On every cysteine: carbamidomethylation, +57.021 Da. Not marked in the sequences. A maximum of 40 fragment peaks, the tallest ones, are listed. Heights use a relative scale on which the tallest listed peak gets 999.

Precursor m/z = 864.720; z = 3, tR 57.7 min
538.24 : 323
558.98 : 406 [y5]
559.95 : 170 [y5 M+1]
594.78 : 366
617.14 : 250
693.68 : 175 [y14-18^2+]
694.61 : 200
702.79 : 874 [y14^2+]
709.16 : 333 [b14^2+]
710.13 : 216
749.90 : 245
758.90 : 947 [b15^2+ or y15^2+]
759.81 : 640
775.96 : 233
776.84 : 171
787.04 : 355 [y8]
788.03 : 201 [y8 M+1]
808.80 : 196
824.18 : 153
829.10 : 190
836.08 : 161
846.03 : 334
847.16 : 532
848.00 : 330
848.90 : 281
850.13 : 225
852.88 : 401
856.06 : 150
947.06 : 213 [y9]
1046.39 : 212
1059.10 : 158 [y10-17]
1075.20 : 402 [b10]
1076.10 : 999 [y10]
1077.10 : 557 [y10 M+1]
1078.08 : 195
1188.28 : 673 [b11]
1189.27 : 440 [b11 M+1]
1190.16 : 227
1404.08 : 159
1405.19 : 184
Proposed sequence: VPGYGLCTNIIN(deam)GGVECGGNGPDDR, low, 60% or VPGYGLCTNIINGGVECGGN(deam)GPDDR, very low, 15%
These differ only in where the modification sits.
Neutral mass: 2591.138 Da

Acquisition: enzyme=trypsin. Spectra were acquired by CID fragmentation. Low-resolution MS/MS; allow 0.5 m/z on fragment masses.